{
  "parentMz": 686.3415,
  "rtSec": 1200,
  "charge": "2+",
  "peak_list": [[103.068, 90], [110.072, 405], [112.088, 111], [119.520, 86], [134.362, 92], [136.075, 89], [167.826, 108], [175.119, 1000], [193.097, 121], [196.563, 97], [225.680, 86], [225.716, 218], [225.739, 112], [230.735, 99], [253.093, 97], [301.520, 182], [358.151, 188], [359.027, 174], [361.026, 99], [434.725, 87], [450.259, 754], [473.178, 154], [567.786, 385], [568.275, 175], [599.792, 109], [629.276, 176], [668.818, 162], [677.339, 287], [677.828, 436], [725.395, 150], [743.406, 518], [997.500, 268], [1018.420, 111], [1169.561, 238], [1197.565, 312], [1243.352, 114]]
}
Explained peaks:
* 175.119 = y1+
* 450.259 = y8++
* 743.406 = y7+
* 677.828 = parent-NH3++
* 110.072 = imm. H
* 567.786 = y10-NH3++
* 1197.565 = b11+
* 677.339 = parent-H2O++
* 358.151 = b3+
* 629.276 = b5+
* 473.178 = b4+
* 725.395 = y7-H2O+
* 193.097 = a2+
* 112.088 = imm. R-NH3
* 253.093 = int(HD)
* 136.075 = imm. Y
Top hit: GYHDRPGLTAER
Confidence: highly likely
Competing matches: none
PTMs: none | Chemical formula: C58H90N20O19 | Neutral mass: 1370.668 Da

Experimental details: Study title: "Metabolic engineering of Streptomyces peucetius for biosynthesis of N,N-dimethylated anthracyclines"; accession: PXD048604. This one is from Streptomyces peucetius subsp. caesius. Digested with trypsin. The peptide ions were fragmented by HCD; the mass spectrometer was Q Exactive HF.